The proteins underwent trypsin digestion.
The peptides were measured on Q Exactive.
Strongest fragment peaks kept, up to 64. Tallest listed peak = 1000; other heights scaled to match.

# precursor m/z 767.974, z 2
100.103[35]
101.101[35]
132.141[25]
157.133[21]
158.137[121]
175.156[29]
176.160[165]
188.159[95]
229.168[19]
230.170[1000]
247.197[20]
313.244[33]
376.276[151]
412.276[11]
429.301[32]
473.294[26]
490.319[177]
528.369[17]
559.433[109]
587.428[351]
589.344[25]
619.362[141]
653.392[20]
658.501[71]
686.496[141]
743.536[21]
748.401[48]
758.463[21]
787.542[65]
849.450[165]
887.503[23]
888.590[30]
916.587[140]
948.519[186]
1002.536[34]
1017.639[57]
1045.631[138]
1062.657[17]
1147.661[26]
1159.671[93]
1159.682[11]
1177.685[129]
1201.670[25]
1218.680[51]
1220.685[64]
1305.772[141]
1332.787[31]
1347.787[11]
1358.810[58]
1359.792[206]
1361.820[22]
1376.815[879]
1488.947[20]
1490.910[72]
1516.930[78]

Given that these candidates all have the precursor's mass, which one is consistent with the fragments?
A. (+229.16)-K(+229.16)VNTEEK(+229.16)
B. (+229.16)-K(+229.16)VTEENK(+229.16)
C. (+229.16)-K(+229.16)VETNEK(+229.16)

Option B, (+229.16)-K(+229.16)VTEENK(+229.16). Totals of matched b and y ions: 6 for A, 12 for B and 8 for C.

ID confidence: near certain
Assigned peaks: y1 at 376.276, y2 at 490.319, y3 at 619.362, y4 at 748.401, y5 at 849.450, y6 at 948.519, b1 at 587.428, b2 at 686.496, b3 at 787.542, b4 at 916.587, b5 at 1045.631, b6 at 1159.671, y2-NH3 at 473.294, a1 at 559.433, a2 at 658.501, a4 at 888.590, a5 at 1017.639, cleaved tag at 230.170